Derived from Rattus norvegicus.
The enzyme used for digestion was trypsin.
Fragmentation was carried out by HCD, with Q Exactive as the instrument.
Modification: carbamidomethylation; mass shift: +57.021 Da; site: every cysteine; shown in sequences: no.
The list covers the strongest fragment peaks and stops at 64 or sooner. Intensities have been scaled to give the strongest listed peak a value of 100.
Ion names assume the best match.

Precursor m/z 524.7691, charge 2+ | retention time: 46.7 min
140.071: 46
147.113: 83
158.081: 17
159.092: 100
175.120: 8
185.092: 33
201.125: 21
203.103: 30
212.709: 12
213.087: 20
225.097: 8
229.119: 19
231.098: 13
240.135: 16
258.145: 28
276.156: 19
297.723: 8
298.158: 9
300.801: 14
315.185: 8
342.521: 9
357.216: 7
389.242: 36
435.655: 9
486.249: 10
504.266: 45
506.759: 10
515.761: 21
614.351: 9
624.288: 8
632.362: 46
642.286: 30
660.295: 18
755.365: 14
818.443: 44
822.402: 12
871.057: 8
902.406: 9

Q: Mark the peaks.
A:
147.11	y1
159.09	imm W
201.13	DI-CO internal
203.10	a2
213.09	b2-H2O
229.12	DI internal
231.10	b2
258.15	y2-H2O
276.16	y2
357.22	KDI internal
389.24	y3
504.27	y4
515.76	precursor-H2O^2+
614.35	y5-H2O
632.36	y5
642.29	b5-H2O
660.30	b5
755.37	b6-H2O
818.44	y6

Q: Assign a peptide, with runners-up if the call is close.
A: ETWKDIEK
Certainty: confident, 99%
Other possibilities: none

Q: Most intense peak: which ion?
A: The signal at m/z 159.092 is annotated imm W: the immonium ion of tryptophan.

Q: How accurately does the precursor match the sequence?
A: theoretical_mz=524.7691; error=0.0 ppm.

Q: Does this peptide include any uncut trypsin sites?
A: The number of missed sites is 1: after K4.

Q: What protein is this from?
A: Thiol S-methyltransferase TMT1B (Tmt1b, Q562C4), residues 207 to 214.